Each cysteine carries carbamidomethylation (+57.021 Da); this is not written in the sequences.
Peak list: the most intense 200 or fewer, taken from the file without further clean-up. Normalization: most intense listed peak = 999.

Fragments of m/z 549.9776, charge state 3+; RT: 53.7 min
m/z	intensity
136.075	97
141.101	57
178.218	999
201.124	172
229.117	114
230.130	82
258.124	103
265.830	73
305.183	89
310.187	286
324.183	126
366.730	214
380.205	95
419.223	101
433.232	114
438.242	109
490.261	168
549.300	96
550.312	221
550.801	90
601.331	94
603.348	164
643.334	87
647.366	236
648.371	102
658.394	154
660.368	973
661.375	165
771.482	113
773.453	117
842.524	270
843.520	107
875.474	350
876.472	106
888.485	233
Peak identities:
* 305.18 = y3
* 419.22 = y4
* 490.26 = y5
* 603.35 = y6
* 660.37 = y7
* 773.45 = y8
* 888.49 = y9
* 380.21 = b2
* 647.37 = b5
* 324.18 = b5++
* 875.47 = b7
* 438.24 = b7++
* 643.33 = y7-NH3
* 433.23 = b3-H2O
* 201.12 = ID-CO internal
* 229.12 = ID internal
* 648.37 = b5 M+1
* 661.38 = y7 M+1
* 876.47 = b7 M+1
Top hit: HK(+114.04)APVIDIGIANTGK
How sure: confident
Also possible: none close
Elemental formula: C72H122N22O22 | Bonds covered: 9 of 14 | Protein match: Transducin beta-like protein 2 (TBL2, Q9Y4P3) | Protein's organism: Homo sapiens | Measured neutral mass: 1646.911 Da | Order not shown by the fragments: H1-K2, A3-V5, T13-K15

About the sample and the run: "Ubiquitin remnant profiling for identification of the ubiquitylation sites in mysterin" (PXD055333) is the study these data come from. The sample comes from Homo sapiens. Recorded for this sample: strain: HEK293T; material: cells; genotype: mysterin RING finger mutant (H4014N) overexpression; extract: K-ε-GG ubiquitin remnant peptide enrichment. For digestion, trypsin was used. Note that the data were acquired on Orbitrap Fusion Lumos with HCD fragmentation.